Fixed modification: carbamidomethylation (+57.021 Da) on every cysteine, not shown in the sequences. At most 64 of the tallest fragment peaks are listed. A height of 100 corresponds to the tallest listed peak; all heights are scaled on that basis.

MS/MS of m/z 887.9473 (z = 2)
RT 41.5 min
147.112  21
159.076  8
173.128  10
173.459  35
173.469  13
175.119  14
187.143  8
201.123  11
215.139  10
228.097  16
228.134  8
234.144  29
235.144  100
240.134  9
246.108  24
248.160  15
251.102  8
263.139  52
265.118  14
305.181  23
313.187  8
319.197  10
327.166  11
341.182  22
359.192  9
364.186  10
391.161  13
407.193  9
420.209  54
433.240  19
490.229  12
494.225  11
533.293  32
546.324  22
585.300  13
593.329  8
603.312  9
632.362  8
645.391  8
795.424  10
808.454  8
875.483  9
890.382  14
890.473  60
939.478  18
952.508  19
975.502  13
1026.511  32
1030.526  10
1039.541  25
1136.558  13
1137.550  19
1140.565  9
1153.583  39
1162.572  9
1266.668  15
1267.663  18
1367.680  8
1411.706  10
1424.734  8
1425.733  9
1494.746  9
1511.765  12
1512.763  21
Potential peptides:
* VYTGSLQSGSYVLN[Deamidated]ASK, 99%
Bond coverage: 12 of 16
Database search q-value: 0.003
Precursor neutral mass: 1773.880 Da
Residues whose order the peaks leave open: V1-Y2, G4-S5, L6-Q7, G9-S10
Labelled peaks:
147.112  21 [y1]
159.076  8 [internal TG]
173.128  10 [internal SL-28]
173.459  35 [none]
173.469  13 [none]
175.119  14 [none]
187.143  8 [none]
201.123  11 [internal SL]
215.139  10 [none]
228.097  16 [internal TGS-18]
228.134  8 [none]
234.144  29 [y2]
235.144  100 [a2]
240.134  9 [none]
246.108  24 [internal TGS]
248.160  15 [none]
251.102  8 [internal SY]
263.139  52 [b2]
265.118  14 [internal YT]
305.181  23 [y3]
313.187  8 [none]
319.197  10 [none]
327.166  11 [none]
341.182  22 [none]
359.192  9 [internal TGSL]
364.186  10 [b3]
391.161  13 [none]
407.193  9 [internal GSYV]
420.209  54 [y4]
433.240  19 [none]
490.229  12 [b5-18]
494.225  11 [none]
533.293  32 [y5]
546.324  22 [none]
585.300  13 [none]
593.329  8 [none]
603.312  9 [b6-18]
632.362  8 [y6]
645.391  8 [none]
795.424  10 [y7]
808.454  8 [none]
875.483  9 [none]
890.382  14 [none]
890.473  60 [none]
939.478  18 [y9]
952.508  19 [none]
975.502  13 [none]
1026.511  32 [y10]
1030.526  10 [none]
1039.541  25 [none]
1136.558  13 [y11-18]
1137.550  19 [y11-17]
1140.565  9 [none]
1153.583  39 [none]
1162.572  9 [none]
1266.668  15 [none]
1267.663  18 [y12]
1367.680  8 [none]
1411.706  10 [y14]
1424.734  8 [none]
1425.733  9 [none]
1494.746  9 [y15-18]
1511.765  12 [none]
1512.763  21 [y15]

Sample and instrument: The proteins had been digested by trypsin. Spectra were recorded on Orbitrap Fusion using HCD fragmentation.